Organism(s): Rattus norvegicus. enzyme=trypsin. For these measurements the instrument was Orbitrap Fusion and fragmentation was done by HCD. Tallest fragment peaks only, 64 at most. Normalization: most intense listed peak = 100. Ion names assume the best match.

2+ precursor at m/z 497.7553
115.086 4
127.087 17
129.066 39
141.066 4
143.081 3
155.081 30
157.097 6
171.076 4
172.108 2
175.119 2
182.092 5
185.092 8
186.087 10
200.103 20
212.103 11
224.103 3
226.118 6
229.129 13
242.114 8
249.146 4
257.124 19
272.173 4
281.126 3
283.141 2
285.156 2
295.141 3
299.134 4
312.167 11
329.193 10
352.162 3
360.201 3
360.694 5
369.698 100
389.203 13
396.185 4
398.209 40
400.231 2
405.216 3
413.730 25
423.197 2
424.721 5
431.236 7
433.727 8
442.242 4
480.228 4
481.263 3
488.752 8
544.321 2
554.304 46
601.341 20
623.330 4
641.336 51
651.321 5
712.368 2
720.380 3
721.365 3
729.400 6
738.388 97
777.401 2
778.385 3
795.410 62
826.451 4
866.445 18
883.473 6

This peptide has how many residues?
Its length is 12 residues.

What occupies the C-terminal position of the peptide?
Residue: arginine (R).

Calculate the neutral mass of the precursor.
993.496 Da, i.e. (m/z − 1.00728) × 2.

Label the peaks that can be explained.
175.119 is y1 +R; 272.173 is y2 +P; 329.193 is y3 +G; 400.231 is y4 +A; 554.304 is y6 +GP; 641.336 is y7 +S; 738.388 is y8 +P; 369.698 is y8^2+; 795.410 is y9 +G; 398.209 is y9^2+; 866.445 is y10 +A; 433.727 is y10^2+; 129.066 is b2 +GA; 200.103 is b3 +A; 257.124 is b4 +G; 312.167 is y3-NH3; 623.330 is y7-H2O; 720.380 is y8-H2O; 721.365 is y8-NH3; 360.694 is y8-H2O^2+; 777.401 is y9-H2O; 778.385 is y9-NH3; 389.203 is y9-H2O^2+; 424.721 is y10-H2O^2+; 182.092 is b3-H2O; 423.197 is b6-H2O; 172.108 is a3; 229.129 is a4; 488.752 is precursor-H2O^2+; 115.086 is AA-CO internal; 127.087 is GP-CO internal; 143.081 is AA internal; 155.081 is GP internal; 157.097 is PS-CO internal; 185.092 is PS internal; 224.103 is GPS-H2O internal; 226.118 is AGP internal; 242.114 is GPS internal; 283.141 is GPAG internal; 299.134 is GPSG internal

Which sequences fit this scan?
GAAGPSGPAGPR
Probability correct: 99%